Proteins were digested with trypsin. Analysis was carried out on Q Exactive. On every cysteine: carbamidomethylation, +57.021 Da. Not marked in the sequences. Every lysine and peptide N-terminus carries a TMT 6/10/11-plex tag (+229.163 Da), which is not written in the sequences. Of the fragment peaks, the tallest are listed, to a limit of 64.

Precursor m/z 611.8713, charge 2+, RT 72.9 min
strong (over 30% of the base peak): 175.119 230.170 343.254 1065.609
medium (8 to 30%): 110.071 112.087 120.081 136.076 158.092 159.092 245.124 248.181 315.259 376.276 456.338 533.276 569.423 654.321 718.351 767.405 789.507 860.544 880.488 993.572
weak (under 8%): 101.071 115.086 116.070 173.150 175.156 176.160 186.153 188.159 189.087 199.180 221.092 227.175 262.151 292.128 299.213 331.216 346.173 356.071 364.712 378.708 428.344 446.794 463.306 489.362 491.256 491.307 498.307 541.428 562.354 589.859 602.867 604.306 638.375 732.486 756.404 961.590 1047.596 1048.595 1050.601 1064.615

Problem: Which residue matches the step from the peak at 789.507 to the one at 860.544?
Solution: The gap comes to 71.037. The residue that fits is alanine (A), residue mass 71.037.

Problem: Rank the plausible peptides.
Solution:
1. ILVYAATSR: high, 98%

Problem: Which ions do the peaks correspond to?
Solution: immonium R-NH3 112.087, immonium Y 136.076, y1-NH3 158.092, y1 175.119, tag ion 230.170, y2-NH3 245.124, y2 262.151, a1 315.259, b1 343.254, y3-NH3 346.173, a2 428.344, b2 456.338, precursor-H2O^2 602.867, y7 767.405, b5 789.507, b6 860.544, y8 880.488, b7 961.590